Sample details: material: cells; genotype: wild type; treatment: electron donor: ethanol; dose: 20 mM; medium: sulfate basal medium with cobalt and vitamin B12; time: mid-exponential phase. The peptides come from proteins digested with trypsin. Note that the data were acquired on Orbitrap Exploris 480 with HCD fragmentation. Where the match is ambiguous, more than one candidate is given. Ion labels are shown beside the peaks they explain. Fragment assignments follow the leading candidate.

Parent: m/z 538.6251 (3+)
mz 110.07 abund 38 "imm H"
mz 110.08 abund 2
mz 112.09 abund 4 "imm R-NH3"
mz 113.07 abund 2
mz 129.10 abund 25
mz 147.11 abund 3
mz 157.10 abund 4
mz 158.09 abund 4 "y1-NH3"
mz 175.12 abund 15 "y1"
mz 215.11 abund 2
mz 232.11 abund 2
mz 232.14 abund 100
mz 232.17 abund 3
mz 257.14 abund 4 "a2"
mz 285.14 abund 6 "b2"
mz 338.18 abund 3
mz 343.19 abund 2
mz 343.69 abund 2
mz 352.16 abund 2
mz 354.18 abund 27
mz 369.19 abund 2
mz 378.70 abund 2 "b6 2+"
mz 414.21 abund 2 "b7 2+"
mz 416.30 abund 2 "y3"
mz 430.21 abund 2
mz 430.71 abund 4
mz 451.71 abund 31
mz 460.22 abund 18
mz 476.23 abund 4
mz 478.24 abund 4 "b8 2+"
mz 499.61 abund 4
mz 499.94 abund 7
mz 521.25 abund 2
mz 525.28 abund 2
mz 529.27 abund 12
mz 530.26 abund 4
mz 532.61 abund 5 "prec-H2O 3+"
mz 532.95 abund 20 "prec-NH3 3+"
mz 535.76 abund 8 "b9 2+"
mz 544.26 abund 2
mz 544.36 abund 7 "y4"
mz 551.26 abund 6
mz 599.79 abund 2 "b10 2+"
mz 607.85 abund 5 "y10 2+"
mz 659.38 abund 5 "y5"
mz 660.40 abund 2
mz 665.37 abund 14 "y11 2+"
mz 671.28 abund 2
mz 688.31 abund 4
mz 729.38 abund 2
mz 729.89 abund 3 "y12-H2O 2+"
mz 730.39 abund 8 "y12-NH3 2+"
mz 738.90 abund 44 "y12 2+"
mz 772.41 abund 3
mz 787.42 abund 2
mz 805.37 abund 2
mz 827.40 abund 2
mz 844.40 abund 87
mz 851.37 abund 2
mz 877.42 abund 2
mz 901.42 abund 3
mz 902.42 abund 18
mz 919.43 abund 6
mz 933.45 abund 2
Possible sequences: {"HFDRLSAQDQIKR": "99%"}
Modifications: none
Molecular formula: C69H112N24O21
Calculated mass: 1612.8434 Da
Error: +6.2 ppm
Cleavages seen: 9 of 12
Source protein: Uncharacterized protein (C3Y92_06070, A0A4P6HLM1)
Precursor neutral mass: 1612.853 Da
Order taken from the database: R4-S6, I11-K12
Another precursor seems to contribute: GVPDRGFDGR (2+), giving b2 157.10, y2 232.14, b5 525.28, y5 551.26, b8 844.40, b9 901.42